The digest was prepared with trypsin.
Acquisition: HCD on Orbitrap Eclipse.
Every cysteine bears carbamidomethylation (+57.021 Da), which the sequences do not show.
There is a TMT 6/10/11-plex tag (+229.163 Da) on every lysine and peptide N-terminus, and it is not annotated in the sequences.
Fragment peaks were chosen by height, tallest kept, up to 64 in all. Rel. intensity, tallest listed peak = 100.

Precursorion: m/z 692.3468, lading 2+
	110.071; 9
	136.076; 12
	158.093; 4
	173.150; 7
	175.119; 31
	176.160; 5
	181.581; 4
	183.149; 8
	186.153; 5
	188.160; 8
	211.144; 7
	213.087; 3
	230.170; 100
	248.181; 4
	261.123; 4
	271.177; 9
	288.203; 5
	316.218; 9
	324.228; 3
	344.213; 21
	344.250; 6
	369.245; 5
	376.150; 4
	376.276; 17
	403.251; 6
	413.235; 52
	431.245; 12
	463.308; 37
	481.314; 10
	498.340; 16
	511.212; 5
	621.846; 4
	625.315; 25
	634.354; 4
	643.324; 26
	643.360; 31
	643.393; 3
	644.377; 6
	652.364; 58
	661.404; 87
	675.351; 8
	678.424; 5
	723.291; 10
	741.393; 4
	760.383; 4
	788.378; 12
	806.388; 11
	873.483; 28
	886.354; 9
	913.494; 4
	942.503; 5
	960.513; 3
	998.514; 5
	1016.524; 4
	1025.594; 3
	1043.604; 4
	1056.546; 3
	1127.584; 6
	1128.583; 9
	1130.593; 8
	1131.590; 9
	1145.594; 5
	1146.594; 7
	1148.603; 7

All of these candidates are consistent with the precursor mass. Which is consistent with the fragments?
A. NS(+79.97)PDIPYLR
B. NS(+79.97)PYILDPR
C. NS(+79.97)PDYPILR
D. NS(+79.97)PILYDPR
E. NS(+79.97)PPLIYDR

Final answer: C, NS(+79.97)PDYPILR. The counts of b and y ions that match are 7 for A, 4 for B, 9 for C, 4 for D and 4 for E.

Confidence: very high, 99%
Peak annotations: 136.076 is Y immonium | 158.093 is y1-NH3 | 175.119 is y1 | 183.149 is int(PI-CO) | 211.144 is int(PI) | 213.087 is int(PD) | 230.170 is intact tag | 261.123 is int(YP) | 271.177 is y2-NH3 | 288.203 is y2 | 316.218 is a1 | 324.228 is int(PIL) | 344.213 is b1 | 376.150 is int(PDY) | 413.235 is b2-H3PO4 | 481.314 is y4-NH3 | 498.340 is y4 | 511.212 is b2 | 625.315 is b4-H3PO4 | 643.360 is p-H3PO4++ | 644.377 is y5-NH3 | 661.404 is y5 | 723.291 is b4 | 788.378 is b5-H3PO4 | 873.483 is y7 | 886.354 is b5 | 942.503 is y8-H3PO4 | 998.514 is b7-H3PO4